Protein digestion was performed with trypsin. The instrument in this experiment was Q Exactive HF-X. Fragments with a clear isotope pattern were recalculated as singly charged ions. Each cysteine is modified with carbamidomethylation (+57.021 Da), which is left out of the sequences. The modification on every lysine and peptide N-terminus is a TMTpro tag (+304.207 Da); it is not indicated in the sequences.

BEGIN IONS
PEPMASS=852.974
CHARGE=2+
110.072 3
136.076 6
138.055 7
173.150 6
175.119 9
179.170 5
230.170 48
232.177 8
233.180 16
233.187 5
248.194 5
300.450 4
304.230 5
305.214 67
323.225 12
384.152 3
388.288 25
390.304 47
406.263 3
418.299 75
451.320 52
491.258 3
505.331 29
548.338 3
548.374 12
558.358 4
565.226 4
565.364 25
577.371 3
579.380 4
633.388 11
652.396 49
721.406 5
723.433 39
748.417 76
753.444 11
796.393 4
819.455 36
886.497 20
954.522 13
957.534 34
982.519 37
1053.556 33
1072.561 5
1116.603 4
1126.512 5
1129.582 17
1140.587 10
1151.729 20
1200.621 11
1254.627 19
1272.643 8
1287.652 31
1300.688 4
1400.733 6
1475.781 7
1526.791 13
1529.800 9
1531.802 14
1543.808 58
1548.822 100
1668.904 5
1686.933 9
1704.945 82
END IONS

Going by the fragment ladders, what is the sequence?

The precursor sits at m/z 852.974 with charge 2+, so the neutral mass is 1703.933 Da.

From the C-terminus, the y series, with water plus one proton (19.018) as its origin:
y1 451.320: +432.302 = K(+304.21)
y2 565.364: +114.044 = N
y3 652.396: +87.032 = S
y4 723.433: +71.037 = A
y5 886.497: +163.064 = Y
y6 957.534: +71.037 = A
y7 1072.561: +115.027 = D
y8 1129.582: +57.021 = G
y9 1200.621: +71.039 = A
y10 1287.652: +87.031 = S
Final y -> MH+: 417.29 = L/I with the terminal +304.21

Start at 1.007 (a proton) and follow the b series from the N-terminus:
b1 418.299: +417.292 = L/I with the terminal +304.21
b2 505.331: +87.032 = S
b? 633.388: +128.057 = possibly Q, or A + G (order not shown)
b? 748.417: +115.029 = D
b? 819.455: +71.038 = A
b? 982.519: +163.064 = Y
b? 1053.556: +71.037 = A
b? 1140.587: +87.031 = S
b? 1254.627: +114.040 = N
Subtract the last b ion from the whole peptide (MH+, less water): 432.30 = K(+304.21)

Assigned peptide ISAGDAYASNK, theoretical mass 1703.934 Da. Telling L from I takes more than these masses.

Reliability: 99%
Fragment ions: y1 451.320 | y2 565.364 | y3 652.396 | y4 723.433 | y5 886.497 | y6 957.534 | y7 1072.561 | y8 1129.582 | y9 1200.621 | y10 1287.652 | b1 418.299 | b2 505.331 | b4 633.388 | b5 748.417 | b6 819.455 | b7 982.519 | b8 1053.556 | b9 1140.587 | b10 1254.627 | y2-17 548.338 | b3-18 558.358 | a1 390.304 | a3 548.374 | a7 954.522 | parent 1704.945 | Imm-Y 136.076 | intact tag 305.214